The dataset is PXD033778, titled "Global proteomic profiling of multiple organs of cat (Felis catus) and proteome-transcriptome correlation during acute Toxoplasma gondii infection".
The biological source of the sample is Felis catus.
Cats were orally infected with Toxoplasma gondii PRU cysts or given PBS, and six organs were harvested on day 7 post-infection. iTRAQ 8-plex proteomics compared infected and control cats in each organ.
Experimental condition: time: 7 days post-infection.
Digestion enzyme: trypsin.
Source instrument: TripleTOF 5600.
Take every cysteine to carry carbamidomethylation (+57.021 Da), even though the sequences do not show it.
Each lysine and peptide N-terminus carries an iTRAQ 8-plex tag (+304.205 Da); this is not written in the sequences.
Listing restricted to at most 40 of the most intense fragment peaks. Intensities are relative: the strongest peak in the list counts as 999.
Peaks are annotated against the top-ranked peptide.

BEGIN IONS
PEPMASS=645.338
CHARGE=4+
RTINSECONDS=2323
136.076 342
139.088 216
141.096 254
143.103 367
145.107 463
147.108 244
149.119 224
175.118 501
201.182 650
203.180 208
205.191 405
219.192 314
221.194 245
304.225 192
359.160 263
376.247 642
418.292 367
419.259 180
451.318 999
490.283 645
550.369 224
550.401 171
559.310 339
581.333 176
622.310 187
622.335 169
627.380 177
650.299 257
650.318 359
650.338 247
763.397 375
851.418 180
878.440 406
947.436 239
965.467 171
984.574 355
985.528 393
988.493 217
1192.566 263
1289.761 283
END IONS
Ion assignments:
451.318,y1 +K
419.259,y5²⁺
984.574,y6 +F
376.247,b1 +A
490.283,b2 +N
650.318,b3 +C
763.397,b4 +I
878.440,b5 +D
965.467,b6 +S
622.335,a3
Top candidate: ANCIDSTASAEAVFASEVK
ID confidence: near certain, 99%
Modifications: only the fixed ones | Chemical formula: C96[13C]14H180N28[15N]2O38S | Backbone bonds with an ion: 9 of 18 | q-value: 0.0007 | Protein match: Fibrillarin (FBLL1, A0ABI8AII1) | Species: Felis catus | Observed mass: 2577.323 Da | Stretches of unproven order: T7-V13, A15-V18